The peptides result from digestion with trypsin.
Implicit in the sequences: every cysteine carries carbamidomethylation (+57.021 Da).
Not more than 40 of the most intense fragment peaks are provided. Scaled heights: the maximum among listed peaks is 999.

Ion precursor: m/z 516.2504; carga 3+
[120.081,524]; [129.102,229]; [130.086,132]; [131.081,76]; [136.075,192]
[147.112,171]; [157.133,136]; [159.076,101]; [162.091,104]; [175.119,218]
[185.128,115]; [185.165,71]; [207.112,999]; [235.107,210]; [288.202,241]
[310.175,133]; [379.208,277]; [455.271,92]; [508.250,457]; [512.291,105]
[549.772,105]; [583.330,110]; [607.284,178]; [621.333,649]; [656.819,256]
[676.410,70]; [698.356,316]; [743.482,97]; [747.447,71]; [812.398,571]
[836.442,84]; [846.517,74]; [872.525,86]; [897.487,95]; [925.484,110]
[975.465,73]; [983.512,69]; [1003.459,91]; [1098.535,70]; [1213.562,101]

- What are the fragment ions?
  147.112 = y1+ +K, 310.175 = y2+ +Y, 676.410 = y5+ +RPI, 836.442 = y6+ +C, 983.512 = y7+ +F, 1098.535 = y8+ +D, 549.772 = y8++, 1213.562 = y9+ +D, 607.284 = y9++, 656.819 = y10++ +V, 235.107 = b2+ +SF, 129.102 = y1-H2O+, 130.086 = y1-NH3+, 207.112 = a2+, 120.081 = imm(F), 136.075 = imm(Y)

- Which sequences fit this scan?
  #1 SFVDDFCRPIYK: near certain

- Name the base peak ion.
  That's a2+ at m/z 207.112, in other words the first 2 residues (SF), charge 1+, minus CO.

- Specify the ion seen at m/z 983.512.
  m/z 983.512 is labelled y7+, which refers to the last 7 residues (FCRPIYK), charge 1+.

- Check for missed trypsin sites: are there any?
  No site was missed.